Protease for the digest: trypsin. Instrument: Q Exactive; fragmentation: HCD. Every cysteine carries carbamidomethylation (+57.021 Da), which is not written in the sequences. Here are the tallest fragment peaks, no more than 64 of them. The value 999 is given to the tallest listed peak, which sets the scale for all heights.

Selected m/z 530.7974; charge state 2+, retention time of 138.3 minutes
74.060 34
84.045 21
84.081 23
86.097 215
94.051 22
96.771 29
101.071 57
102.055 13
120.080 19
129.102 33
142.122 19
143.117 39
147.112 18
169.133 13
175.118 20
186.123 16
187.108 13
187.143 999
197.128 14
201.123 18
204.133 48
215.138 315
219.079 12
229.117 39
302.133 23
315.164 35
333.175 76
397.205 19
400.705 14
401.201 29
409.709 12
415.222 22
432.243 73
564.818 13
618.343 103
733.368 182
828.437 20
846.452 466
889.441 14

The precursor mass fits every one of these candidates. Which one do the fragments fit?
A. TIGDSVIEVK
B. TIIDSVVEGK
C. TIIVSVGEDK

Option B, TIIDSVVEGK. b and y ions matched to peaks: 3 for A, 8 for B and 4 for C.

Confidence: very high
Ion assignments:
a1 74.06
imm(E-H2O) 84.05
imm(K-NH3) 84.08
imm(L/I) 86.10
imm(E) 102.06
y1-H2O 129.10
y1 147.11
y2-H2O 186.12
y2-NH3 187.11
a2 187.14
b2-H2O 197.13
internal-ID-CO 201.12
y2 204.13
b2 215.14
internal-ID 229.12
internal-DSV 302.13
y3-H2O 315.16
y3 333.18
internal-DSVV 401.20
y4 432.24
y6 618.34
y7 733.37
y8-H2O 828.44
y8 846.45